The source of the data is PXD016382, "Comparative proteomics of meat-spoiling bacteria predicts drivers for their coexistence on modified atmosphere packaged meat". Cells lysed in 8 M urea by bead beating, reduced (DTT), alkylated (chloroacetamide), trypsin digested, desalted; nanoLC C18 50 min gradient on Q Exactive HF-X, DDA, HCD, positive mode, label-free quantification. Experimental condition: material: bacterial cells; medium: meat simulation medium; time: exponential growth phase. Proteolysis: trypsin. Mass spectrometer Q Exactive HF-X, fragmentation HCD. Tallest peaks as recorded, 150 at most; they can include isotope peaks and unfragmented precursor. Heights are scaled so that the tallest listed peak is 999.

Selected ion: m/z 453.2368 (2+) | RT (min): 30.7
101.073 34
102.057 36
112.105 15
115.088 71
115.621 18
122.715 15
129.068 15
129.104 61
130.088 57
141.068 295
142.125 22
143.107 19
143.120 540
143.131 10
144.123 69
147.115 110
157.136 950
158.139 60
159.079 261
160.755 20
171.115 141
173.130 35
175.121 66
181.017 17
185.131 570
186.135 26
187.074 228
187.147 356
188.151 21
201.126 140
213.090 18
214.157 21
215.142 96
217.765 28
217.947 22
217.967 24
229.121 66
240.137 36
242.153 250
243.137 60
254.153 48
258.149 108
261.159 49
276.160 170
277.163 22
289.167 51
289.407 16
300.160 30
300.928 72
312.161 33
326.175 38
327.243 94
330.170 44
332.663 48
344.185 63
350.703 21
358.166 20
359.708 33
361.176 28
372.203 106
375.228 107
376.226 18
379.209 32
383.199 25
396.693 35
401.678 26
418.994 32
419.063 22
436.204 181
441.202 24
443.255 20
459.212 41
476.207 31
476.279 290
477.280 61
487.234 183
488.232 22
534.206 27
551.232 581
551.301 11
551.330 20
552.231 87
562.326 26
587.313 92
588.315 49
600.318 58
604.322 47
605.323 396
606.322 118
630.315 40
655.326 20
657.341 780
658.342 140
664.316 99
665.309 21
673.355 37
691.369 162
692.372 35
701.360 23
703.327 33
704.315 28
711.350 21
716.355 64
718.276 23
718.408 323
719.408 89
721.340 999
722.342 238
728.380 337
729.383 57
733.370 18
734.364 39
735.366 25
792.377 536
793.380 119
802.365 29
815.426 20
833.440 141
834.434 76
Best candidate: LAGIDM[Oxidation]NR
Chance of being right: 99%
Calculated monoisotopic mass: 904.4437 Da
Precursor mass error: +17.0 ppm
Share of listed intensity explained: 51%
Protein match: Large ribosomal subunit protein bL20 (rplT, A0A1D2LY64)
Location: 85-92
Stretches of unproven order: none
Fragment matches: {"721.340": "y6", "157.136": "a2", "657.341": "y6-CH4SO", "551.232": "y4", "185.131": "b2", "792.377": "y7", "728.380": "y7-CH4SO", "242.153": "b3", "722.342": "y6+i", "487.234": "y4-CH4SO", "436.204": "y3", "658.342": "y6-CH4SO+i", "793.380": "y7+i", "372.203": "y3-CH4SO", "664.316": "y5", "552.231": "y4+i", "175.121": "y1", "158.139": "a2+i", "600.318": "y5-CH4SO", "729.383": "y7-CH4SO+i", "289.167": "y2", "332.663": "y5²⁺", "396.693": "y7²⁺", "703.327": "y6-H2O", "361.176": "y6²⁺", "704.315": "y6-NH3", "534.206": "y4-NH3", "186.135": "b2+i", "214.157": "a3"}
Probably co-isolated: GIEPQTMK, charge 2, m/z 452.24; its peaks: y1 147.115, b2 171.115, b3 300.160, y3 379.209, y5 604.322, y6 733.370